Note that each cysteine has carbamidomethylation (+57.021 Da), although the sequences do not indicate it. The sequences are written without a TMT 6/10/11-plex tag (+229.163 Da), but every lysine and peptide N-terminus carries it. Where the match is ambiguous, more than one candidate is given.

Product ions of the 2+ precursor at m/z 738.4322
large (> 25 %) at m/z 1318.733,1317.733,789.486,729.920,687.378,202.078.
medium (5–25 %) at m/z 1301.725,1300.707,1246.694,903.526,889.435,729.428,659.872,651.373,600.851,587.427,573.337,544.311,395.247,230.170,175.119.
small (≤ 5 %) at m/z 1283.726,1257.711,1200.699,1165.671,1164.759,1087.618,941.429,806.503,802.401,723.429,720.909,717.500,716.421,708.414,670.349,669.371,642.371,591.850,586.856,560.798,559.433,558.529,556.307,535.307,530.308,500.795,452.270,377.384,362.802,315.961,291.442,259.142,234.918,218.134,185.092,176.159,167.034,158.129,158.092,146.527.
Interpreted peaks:
158.092 → y1-NH3
175.119 → y1
185.092 → PS internal
230.170 → whole tag
259.142 → y2-NH3
452.270 → b4++
500.795 → b5++
535.307 → b6-H2O++
544.311 → b6++
556.307 → y5-NH3
559.433 → a1
573.337 → y5
587.427 → b1
591.850 → b7-H2O++
600.851 → b7++
642.371 → b8-H2O++
651.373 → b8++
669.371 → y6-H2O
670.349 → y6-NH3
687.378 → y6
729.428 → prec-H2O++
729.920 → prec-NH3++
789.486 → b3
802.401 → y7
889.435 → y8
903.526 → b4
1087.618 → b6
1200.699 → b7
1283.726 → b8-H2O
Top hit: KSDNPSITR [99%]
Elemental formula: C57[13C]8H112N16[15N]2O20
Calculated mass: 1474.8509 Da
Matched intensity: 51%
Cleavages seen: 8 of 8
Measured neutral mass: 1474.850 Da
Order taken from the database: none

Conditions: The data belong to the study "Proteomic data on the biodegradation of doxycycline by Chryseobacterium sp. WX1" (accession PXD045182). In terms of species, the sample is from Chryseobacterium sp. P567. Conditions of this sample: strain: WX1; material: cells; time: 24 h; medium: doxycycline degradation medium. Digest: trypsin. Tandem mass spectra were obtained on Orbitrap Exploris 480 by means of HCD fragmentation.